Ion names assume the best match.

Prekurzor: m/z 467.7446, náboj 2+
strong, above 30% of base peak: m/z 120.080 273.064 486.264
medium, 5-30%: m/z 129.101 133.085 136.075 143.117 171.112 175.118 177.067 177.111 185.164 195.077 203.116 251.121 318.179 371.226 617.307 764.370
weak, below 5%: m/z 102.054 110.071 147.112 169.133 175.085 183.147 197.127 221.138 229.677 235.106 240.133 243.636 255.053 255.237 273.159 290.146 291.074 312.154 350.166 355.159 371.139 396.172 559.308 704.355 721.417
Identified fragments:
y1: 175.118
y2: 290.146
y4: 486.264
y4^2+: 243.636
y5: 617.307
y6: 764.370
b2: 171.112
b3: 318.179
a2: 143.117
PV-28 internal: 169.133
PV internal: 197.127
PVD internal: 312.154
imm(F): 120.080
Peptide call: GLFMPVDR (confidence 0.99)
Modified residues: none
Error: +0.5 ppm
Matched intensity: 48%
Source protein: Phosphate transport regulator (VC_2441, Q9KPD1)
Location: 77-84
Taxon: Vibrio cholerae

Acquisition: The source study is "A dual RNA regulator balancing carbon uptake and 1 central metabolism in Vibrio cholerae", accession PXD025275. Taxon: Vibrio cholerae O1 biovar El Tor str. N16961. Sample details: material: cell lysate immunoprecipitate; genotype: wild type with SPA-tagged vcdP over-expression plasmid; treatment: anti-FLAG pull-down; medium: LB; time: mid-log phase. Proteins were proteolysed with trypsin. Run on Q Exactive Plus, fragmented with HCD.